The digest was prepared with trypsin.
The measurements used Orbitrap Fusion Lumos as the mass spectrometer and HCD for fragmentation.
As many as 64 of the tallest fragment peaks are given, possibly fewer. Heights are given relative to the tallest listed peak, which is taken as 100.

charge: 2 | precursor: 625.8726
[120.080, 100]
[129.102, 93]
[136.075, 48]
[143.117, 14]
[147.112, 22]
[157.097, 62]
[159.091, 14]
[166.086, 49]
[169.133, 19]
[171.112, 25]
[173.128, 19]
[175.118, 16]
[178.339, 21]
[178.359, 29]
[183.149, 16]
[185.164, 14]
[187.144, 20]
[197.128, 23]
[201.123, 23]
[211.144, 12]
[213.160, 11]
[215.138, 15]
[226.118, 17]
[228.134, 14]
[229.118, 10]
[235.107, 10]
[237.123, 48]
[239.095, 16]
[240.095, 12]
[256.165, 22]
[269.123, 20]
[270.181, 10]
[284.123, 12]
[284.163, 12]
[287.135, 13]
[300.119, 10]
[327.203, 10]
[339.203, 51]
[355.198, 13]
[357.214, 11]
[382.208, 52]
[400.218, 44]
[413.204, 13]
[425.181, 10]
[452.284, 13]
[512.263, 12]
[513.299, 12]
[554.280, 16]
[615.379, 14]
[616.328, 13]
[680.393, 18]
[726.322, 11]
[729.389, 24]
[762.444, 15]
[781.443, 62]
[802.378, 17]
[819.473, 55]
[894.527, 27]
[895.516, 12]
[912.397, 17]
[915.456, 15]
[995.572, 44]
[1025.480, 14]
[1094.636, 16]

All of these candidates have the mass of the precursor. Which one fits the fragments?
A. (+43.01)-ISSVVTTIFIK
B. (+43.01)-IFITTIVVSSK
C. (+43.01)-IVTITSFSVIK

C

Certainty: 90%
Assignments: y1 +K at 147.112 | y6 at 680.393 | y7 +T at 781.443 | y8 +I at 894.527 | y9 +T at 995.572 | y10 +V at 1094.636 | b1 +(+43.01)-I at 157.097 | b2 +V at 256.165 | b3 +T at 357.214 | b3-H2O at 339.203 | b4-H2O at 452.284 | a1 at 129.102 | imm. F at 120.080